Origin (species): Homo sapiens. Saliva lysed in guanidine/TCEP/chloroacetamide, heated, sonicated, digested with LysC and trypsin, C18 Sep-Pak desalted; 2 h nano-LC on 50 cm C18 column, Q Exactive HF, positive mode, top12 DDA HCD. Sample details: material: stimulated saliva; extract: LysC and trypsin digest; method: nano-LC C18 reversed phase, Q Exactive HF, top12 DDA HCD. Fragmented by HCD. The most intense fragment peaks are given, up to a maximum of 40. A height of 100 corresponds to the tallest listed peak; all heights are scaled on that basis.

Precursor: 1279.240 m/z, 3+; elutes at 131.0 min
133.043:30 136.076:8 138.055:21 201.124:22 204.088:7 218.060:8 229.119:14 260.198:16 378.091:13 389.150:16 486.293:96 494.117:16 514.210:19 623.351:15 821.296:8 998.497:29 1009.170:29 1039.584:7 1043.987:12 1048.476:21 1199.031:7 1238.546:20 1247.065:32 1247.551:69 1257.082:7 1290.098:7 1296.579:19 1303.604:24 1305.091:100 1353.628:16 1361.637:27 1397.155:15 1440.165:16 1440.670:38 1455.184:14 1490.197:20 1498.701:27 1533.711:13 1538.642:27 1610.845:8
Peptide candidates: {"LC(+57.02)GC(+57.02)YSVSSVLPGC(+57.02)AQPWNHGETFTC(+57.02)TAAHPELK picked at isotope +1": "low, 55%"}
Observed mass: 3834.698 Da (M+1 peak)
Matched peaks: 133.043 imm. C(cam) | 136.076 imm. Y | 218.060 internal C(+57.02)G | 260.198 y2 | 378.091 internal C(+57.02)GC(+57.02) | 486.293 y4 | 514.210 internal PGC(+57.02)AQ | 623.351 y5 | 1048.476 y18^2+ | 1247.551 y22-H2O^2+ | 1296.579 y23-NH3^2+ | 1305.091 y23^2+ | 1361.637 y24^2+